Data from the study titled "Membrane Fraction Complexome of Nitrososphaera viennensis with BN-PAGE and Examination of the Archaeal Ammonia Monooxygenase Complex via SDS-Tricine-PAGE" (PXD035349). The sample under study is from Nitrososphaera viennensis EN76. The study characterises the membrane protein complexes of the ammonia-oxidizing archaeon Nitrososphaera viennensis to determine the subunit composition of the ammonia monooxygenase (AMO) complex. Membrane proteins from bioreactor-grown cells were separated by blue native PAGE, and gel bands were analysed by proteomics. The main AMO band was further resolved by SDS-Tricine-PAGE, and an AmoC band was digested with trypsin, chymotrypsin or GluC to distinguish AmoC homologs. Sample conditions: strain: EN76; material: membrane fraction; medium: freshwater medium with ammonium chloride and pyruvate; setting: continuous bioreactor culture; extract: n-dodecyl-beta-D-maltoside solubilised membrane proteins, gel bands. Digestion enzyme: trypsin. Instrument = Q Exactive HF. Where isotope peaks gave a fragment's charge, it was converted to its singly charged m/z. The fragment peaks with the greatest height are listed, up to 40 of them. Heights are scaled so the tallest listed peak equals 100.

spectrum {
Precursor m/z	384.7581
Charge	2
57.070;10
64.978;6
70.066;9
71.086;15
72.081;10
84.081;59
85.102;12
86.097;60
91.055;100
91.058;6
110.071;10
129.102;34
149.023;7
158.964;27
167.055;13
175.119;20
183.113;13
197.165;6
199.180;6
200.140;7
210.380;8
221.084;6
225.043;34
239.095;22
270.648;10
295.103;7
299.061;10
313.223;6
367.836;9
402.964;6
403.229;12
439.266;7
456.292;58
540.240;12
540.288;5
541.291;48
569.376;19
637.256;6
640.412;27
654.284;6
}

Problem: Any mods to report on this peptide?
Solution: None.

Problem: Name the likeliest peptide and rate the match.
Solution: KAIPAIR
ID confidence: 0.98

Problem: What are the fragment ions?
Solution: 86.097 is immonium L/I, 84.081 is immonium K-NH3, 456.292 is y4, 640.412 is y6, 175.119 is y1, 569.376 is y5, 183.113 is b2-NH3, 70.066 is immonium P, 439.266 is y4-NH3, 200.140 is b2, 313.223 is b3

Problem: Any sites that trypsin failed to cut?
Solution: 1; cleavage was missed after K1.